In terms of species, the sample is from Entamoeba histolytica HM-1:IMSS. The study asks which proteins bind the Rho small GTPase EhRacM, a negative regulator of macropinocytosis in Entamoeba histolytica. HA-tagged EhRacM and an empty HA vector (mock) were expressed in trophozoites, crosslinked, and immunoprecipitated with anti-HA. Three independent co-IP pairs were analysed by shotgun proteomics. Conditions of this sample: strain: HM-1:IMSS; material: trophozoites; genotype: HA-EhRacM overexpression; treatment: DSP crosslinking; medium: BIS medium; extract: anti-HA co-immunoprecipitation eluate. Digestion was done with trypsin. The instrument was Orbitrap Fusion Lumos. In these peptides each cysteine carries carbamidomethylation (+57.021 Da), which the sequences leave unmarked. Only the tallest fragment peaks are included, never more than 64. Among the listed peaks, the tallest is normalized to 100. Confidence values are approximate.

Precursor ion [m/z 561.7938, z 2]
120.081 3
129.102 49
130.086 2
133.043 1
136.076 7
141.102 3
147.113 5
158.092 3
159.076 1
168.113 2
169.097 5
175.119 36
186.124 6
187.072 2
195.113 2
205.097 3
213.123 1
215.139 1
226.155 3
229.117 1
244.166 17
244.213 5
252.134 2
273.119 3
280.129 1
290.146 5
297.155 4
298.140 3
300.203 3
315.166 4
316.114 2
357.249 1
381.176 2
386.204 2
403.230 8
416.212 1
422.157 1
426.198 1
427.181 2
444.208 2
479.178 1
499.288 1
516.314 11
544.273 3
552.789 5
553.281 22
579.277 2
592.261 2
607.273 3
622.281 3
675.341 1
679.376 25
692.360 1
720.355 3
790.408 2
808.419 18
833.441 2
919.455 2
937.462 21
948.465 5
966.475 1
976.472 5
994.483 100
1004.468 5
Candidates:
* KGEEYLLDR (0.99)
Mods: none; Chemical formula: C49H79N13O17; Precursor error: +1.2 ppm; Explained intensity: 74%; Backbone bonds with an ion: 8 of 8; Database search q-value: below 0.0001; Residues whose order the peaks leave open: none
Ions assigned:
994.483,y8+
175.119,y1+
679.376,y5+
553.281,p-NH3++
937.462,y7+
808.419,y6+
516.314,y4+
403.230,y3+
136.076,imm(Y)
186.124,b2+
552.789,p-H2O++
290.146,y2+
948.465,b8+
976.472,y8-H2O+
169.097,b2-NH3+
315.166,b3+
297.155,b3-H2O+
720.355,b6+
273.119,y2-NH3+
298.140,b3-NH3+
158.092,y1-NH3+
607.273,b5+
919.455,y7-H2O+
427.181,b4-NH3+
187.072,int(GE)
444.208,b4+
790.408,y6-H2O+
833.441,b7+
579.277,a5+
168.113,b2-H2O+
316.114,int(GEE)
386.204,y3-NH3+
479.178,int(GEEY)
426.198,b4-H2O+
159.076,int(GE-CO)
499.288,y4-NH3+
229.117,int(LD)
416.212,a4+
692.360,a6+
422.157,int(EEY)